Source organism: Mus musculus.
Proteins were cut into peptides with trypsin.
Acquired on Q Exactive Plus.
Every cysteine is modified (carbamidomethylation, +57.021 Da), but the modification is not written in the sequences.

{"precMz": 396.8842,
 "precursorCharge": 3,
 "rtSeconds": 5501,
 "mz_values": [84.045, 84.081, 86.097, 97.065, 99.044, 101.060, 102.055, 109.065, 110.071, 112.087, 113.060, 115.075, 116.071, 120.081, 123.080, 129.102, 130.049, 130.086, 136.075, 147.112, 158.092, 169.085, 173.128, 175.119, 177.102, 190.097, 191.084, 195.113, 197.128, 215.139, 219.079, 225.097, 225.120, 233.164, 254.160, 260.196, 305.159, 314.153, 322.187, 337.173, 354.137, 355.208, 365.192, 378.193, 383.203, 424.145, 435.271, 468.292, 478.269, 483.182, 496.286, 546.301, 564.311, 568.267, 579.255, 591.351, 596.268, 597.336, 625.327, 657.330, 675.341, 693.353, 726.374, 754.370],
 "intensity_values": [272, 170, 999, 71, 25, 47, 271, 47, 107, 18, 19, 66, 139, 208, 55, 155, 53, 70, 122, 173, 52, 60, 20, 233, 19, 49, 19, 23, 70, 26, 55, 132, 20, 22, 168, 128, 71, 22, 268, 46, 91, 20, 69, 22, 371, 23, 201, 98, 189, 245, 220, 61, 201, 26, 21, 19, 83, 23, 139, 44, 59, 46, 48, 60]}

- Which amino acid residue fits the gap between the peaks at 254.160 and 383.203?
  The spacing comes out at 129.043. That corresponds to glutamate (E), residue mass 129.043.

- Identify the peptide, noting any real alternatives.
  - RPELEEIFR [99%]

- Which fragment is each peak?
  imm. E-H2O (84.045), imm. L/I (86.097), imm. E (102.055), imm. R-NH3 (112.087), imm. F (120.081), y1-NH3 (158.092), y1 (175.119), b2 (254.160), y2-NH3 (305.159), y2 (322.187), a3 (355.208), b3-H2O (365.192), b3 (383.203), y3 (435.271), a4 (468.292), b4 (496.286), y4-H2O (546.301), y4 (564.311), a5 (597.336), b5 (625.327), y5-H2O (675.341), y5 (693.353), a6 (726.374), b6 (754.370)

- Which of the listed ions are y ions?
  y1, y2, y3, y4 and y5.

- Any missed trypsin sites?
  No.

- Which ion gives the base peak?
  mz=86.097; ion=imm. L/I; description=the immonium ion of leucine or isoleucine